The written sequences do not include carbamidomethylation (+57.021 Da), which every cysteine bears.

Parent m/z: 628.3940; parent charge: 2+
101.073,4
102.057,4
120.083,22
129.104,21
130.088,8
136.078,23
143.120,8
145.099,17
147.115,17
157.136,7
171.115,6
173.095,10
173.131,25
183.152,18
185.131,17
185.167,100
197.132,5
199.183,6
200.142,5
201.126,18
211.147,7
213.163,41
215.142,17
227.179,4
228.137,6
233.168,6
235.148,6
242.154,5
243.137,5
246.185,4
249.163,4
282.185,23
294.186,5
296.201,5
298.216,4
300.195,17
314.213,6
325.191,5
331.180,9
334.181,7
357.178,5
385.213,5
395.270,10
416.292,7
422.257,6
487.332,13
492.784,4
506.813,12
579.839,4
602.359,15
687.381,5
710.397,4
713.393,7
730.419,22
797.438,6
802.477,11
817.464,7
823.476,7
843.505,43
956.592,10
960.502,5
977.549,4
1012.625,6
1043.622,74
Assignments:
m/z 147.115: y1 +K
m/z 246.185: y2 +V
m/z 416.292: y4 +GL
m/z 487.332: y5 +A
m/z 602.359: y6 +D
m/z 730.419: y7 +Q
m/z 843.505: y8 +L
m/z 422.257: y8++
m/z 956.592: y9 +I
m/z 1043.622: y10 +S
m/z 213.163: b2 +VI
m/z 300.195: b3 +S
m/z 129.104: y1-H2O
m/z 130.088: y1-NH3
m/z 713.393: y7-NH3
m/z 282.185: b3-H2O
m/z 395.270: b4-H2O
m/z 185.167: a2
m/z 143.120: int GL-CO
m/z 171.115: int GL
m/z 173.131: int IS-CO
m/z 199.183: int IL-CO
m/z 201.126: int IS
m/z 227.179: int IL
m/z 242.154: int LQ
m/z 296.201: int ISI-H2O
m/z 314.213: int ISI
m/z 101.073: immonium Q
Best candidate: VISILQDAGLVK (high)
Mods: none
Monoisotopic mass: 1254.7547 Da
Explained intensity: 64%
Cleavages seen: 9 of 11

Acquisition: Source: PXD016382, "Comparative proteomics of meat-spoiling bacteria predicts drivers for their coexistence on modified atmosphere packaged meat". Digest: trypsin. Spectra from Q Exactive HF-X, fragmentation method HCD.